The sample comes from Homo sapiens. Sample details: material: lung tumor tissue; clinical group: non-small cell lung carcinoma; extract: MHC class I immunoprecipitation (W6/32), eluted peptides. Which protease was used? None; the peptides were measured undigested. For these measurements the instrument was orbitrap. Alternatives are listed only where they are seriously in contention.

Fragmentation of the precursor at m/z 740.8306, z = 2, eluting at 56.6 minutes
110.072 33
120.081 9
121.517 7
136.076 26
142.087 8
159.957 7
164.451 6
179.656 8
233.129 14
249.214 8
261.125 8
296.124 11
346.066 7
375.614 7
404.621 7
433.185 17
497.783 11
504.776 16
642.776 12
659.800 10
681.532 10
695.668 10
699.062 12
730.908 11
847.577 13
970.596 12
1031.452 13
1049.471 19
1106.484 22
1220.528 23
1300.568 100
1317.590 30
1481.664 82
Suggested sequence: YPNGPDYQLHNY
Confidence: 0.99
Modifications: none
Chemical formula: C68H89N17O21
Theoretical neutral mass: 1479.6419 Da
Precursor mass error: +3.2 ppm
Intensity explained: 54%
Precursor neutral mass: 1479.647 Da
Residues whose order the peaks leave open: P5-L9, N11-Y12
Annotated peaks:
- y2 +NY, 296.124
- y3 +H, 433.185
- y8, 1049.471
- y9 +G, 1106.484
- y10 +N, 1220.528
- y11 +P, 1317.590
- b2 +YP, 261.125
- y11-NH3, 1300.568
- b9-NH3, 1031.452
- a2, 233.129
- imm. H, 110.072
- imm. Y, 136.076